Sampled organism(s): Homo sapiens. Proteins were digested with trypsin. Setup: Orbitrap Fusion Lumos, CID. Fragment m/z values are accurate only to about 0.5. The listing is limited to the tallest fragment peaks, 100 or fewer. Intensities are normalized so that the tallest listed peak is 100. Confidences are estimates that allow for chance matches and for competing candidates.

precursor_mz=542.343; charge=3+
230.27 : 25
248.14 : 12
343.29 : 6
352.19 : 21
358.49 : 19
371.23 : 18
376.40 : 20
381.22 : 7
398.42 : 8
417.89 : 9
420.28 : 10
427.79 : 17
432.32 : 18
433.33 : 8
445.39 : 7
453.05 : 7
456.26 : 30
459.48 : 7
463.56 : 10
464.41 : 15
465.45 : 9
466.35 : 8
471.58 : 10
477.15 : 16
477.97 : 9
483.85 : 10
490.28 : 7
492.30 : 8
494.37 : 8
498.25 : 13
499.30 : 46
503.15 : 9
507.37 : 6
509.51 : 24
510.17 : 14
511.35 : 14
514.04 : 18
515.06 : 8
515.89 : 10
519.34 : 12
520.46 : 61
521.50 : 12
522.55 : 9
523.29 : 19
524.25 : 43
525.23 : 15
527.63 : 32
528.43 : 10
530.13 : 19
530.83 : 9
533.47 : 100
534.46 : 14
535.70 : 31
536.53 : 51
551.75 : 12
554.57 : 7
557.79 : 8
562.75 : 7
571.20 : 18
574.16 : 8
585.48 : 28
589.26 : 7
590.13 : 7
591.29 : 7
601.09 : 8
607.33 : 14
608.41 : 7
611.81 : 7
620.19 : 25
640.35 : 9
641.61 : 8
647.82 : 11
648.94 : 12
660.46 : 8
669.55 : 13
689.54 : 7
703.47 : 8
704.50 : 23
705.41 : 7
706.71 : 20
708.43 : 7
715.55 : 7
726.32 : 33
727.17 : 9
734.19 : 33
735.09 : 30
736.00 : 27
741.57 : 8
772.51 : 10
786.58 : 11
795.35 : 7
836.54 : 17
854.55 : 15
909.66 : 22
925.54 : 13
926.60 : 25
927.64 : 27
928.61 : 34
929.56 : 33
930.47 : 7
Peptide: [TMT6plex]-K[TMT6plex]EPIQPSVLR, more likely than not; or [TMT6plex]-LIPDPRNLTK[TMT6plex], less likely
Another sequence also explains some of the peaks.
Observed mass: 1624.007 Da
Ion assignments (first sequence):
b4: 926.60
b5^2 +Q: 527.63
b7^2 +PS: 620.19
b8^2 +V: 669.55
b9^2 +L: 726.32
y8 or b4-NH3: 909.66
prec-H2O^3: 536.53